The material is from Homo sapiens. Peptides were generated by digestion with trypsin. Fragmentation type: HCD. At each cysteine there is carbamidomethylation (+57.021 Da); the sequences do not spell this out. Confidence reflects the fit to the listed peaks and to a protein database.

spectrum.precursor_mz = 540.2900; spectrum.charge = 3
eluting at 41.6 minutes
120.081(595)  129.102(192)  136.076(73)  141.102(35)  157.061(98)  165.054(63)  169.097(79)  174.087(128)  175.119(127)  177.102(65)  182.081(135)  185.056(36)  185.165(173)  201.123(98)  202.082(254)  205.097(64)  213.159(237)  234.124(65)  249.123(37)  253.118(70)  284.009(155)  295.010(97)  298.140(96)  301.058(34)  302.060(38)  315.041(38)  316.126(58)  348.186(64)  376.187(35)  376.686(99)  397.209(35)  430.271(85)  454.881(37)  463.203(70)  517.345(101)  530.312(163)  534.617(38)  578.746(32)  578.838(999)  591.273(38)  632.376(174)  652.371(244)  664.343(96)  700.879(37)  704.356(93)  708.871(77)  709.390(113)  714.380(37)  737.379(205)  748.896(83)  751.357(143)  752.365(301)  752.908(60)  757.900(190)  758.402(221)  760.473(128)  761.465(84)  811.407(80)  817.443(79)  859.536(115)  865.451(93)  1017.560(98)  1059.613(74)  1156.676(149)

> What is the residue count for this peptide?
14 residues in total.

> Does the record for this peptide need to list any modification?
Negative.

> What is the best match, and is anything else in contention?
NSNFPAEVKDLTKR 0.99

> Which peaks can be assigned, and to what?
578.84 is y10++; 120.08 is Imm-F; 202.08 is b2; 652.37 is y11++; 632.38 is y5; 530.31 is y9++; 1156.68 is y10; 174.09 is a2; 760.47 is y6; 175.12 is y1; 859.54 is y7; 709.39 is y12++; 517.35 is y4; 298.14 is internal-PAE; 430.27 is y7++; 169.10 is internal-PA; 1059.61 is y9; 752.91 is y13++; 316.13 is b3; 534.62 is precursor-NH3+++; 700.88 is y12-NH3++; 185.06 is b2-NH3; 141.10 is internal-PA-CO; 397.21 is internal-PAEV

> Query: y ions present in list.
y1, y4, y5, y6, y7, y9, y10, y11, y12 and y13.

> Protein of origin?
Dedicator of cytokinesis protein 10 (DOCK10, Q96BY6), residues 1647 to 1660.

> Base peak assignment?
The ion at m/z 578.838 is y10++, corresponding to the last 10 residues (PAEVKDLTKR), charge 2+.